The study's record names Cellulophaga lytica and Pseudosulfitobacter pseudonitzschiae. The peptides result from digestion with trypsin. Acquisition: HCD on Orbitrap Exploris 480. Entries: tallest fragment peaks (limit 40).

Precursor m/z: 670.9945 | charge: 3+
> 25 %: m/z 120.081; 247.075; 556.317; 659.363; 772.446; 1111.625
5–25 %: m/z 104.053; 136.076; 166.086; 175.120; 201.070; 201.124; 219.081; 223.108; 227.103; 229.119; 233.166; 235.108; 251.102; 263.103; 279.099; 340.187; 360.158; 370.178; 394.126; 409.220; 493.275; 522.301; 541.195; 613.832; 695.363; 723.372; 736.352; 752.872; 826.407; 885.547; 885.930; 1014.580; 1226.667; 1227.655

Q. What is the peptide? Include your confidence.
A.
#1 MDIFDYDPEILHIFSR (prob. 99%)

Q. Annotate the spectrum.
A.
175.120 → y1
409.220 → y3
522.301 → y4
659.363 → y5
772.446 → y6
1014.580 → y8
1111.625 → y9
556.317 → y9^2+
1226.667 → y10
613.832 → y10^2+
695.363 → y11^2+
752.872 → y12^2+
826.407 → y13^2+
247.075 → b2
360.158 → b3
219.081 → a2
201.124 → int. DI-CO
227.103 → int. PE
229.119 → int. DI
235.108 → int. FS
251.102 → int. DY-CO
263.103 → int. FD
279.099 → int. DY
340.187 → int. PEI
394.126 → int. DYD
493.275 → int. EILH
541.195 → int. FDYD
104.053 → M immonium
120.081 → F immonium
136.076 → Y immonium

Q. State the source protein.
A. Nicotinamide mononucleotide adenylyltransferase (Celly_2735, F0RAI9, Cellulophaga lytica), residues 428 to 443.